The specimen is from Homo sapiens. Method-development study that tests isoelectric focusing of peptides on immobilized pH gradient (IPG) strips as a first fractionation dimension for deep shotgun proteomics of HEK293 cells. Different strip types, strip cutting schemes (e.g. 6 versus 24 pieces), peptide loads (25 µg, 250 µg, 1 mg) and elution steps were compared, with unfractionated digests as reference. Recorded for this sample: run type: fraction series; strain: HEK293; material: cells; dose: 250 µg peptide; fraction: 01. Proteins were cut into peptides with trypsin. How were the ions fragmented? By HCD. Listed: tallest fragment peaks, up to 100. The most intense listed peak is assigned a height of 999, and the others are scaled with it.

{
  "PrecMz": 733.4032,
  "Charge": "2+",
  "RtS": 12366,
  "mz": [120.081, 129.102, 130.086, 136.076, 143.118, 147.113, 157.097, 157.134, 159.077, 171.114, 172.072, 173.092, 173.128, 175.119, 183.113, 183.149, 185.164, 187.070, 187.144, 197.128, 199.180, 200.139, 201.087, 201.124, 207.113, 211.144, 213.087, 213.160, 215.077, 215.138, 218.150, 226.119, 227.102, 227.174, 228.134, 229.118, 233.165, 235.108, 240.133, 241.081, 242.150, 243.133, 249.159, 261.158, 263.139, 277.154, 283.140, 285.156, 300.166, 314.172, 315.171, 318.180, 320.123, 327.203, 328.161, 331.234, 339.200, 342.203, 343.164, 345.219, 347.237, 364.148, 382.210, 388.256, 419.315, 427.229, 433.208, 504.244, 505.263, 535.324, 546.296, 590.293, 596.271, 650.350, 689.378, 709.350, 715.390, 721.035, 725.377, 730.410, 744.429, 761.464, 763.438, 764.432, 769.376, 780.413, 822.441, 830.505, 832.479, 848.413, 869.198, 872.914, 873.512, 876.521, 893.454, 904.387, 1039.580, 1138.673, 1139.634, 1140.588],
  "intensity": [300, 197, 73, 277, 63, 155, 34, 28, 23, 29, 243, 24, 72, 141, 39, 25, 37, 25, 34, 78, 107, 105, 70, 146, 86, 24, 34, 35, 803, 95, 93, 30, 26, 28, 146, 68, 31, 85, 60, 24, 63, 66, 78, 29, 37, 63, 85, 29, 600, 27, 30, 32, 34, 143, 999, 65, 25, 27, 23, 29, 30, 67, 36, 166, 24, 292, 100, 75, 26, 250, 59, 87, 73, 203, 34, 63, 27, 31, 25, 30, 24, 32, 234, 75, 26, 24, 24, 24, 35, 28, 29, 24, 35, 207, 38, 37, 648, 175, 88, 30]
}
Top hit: [Carbamyl]-GNLVYIIDFGLAK
Confidence in the match: 0.99
Elemental formula: C69H108N16O19
Theoretical neutral mass: 1464.7977 Da
Neutral mass: 1464.792 Da
Ion assignments:
F immonium	120.081
y(1)-H2O	129.102
y(1)-NH3	130.086
Y immonium	136.076
int(GL-CO)	143.118
y(1)	147.113
int(GL)	171.114
int(LV-CO)	185.164
int(II-CO)	199.180
y(2)-H2O	200.139
y(2)-NH3	201.124
int(LV)	213.160
b(2)	215.077
y(2)	218.150
int(II)	227.174
int(NL)	228.134
int(ID)	229.118
int(GLA)	242.150
int(YI-CO)	249.159
int(VY)	263.139
int(YI)	277.154
a(3)	300.166
int(FGL)	318.180
int(DFG)	320.123
int(NLV)	327.203
b(3)	328.161
y(3)	331.234
int(IID)	342.203
y(4)	388.256
b(4)	427.229
int(IDFG)	433.208
int(YIID)	505.263
y(5)	535.324
b(5)	590.293
y(6)	650.350
y(7)	763.438
y(8)	876.521
y(9)	1039.580